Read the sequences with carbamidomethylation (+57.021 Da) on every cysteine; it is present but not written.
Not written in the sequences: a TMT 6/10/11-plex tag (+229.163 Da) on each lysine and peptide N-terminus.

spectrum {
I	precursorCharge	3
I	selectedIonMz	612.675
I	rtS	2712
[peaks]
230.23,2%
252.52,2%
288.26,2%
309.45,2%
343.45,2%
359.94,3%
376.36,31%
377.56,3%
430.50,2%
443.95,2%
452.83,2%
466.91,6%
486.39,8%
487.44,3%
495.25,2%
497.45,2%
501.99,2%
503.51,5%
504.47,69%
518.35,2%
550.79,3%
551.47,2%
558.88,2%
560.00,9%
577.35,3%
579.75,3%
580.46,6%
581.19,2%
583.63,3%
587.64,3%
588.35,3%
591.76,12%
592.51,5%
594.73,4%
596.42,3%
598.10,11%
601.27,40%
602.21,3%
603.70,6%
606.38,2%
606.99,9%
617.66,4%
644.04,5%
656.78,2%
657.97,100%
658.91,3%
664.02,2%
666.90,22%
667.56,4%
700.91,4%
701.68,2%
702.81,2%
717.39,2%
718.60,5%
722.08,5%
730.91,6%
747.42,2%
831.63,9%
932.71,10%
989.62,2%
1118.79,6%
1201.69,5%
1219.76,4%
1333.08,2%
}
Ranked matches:
- ISTGGGETGETLQK (firm, 99%)
Modified residues: only the fixed ones
Elemental formula: C72[13C]8H136N18[15N]2O28
Bonds covered: 9 of 13
Protein match: Periostin (Postn, Q62009)
Species: Mus musculus
Residues the ladder does not order: S2-G5, G6-E7
Labelled peaks:
657.97,b12-18^2+
504.47,y2
601.27,b11-18^2+
376.36,y1
666.90,b12^2+
932.71,b8
606.99,precursor-18^3+
831.63,b7
560.00,b10^2+
466.91,b8^2+
1118.79,b10
722.08,b13-18^2+
718.60,y4
1201.69,b11-18
1219.76,b11
617.66,y3
596.42,y9^2+
359.94,y4^2+
989.62,b9
343.45,b1
309.45,y3^2+

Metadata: The sample was prepared from Mus musculus. Sample conditions: strain: Diversity Outbred; material: heart; mixed in run: 10 mice of ages 6, 12 and 18 months, both sexes. Proteins were digested with trypsin. Data were collected with CID fragmentation on Orbitrap Fusion. The fragment scans are low resolution (about ±0.5 m/z).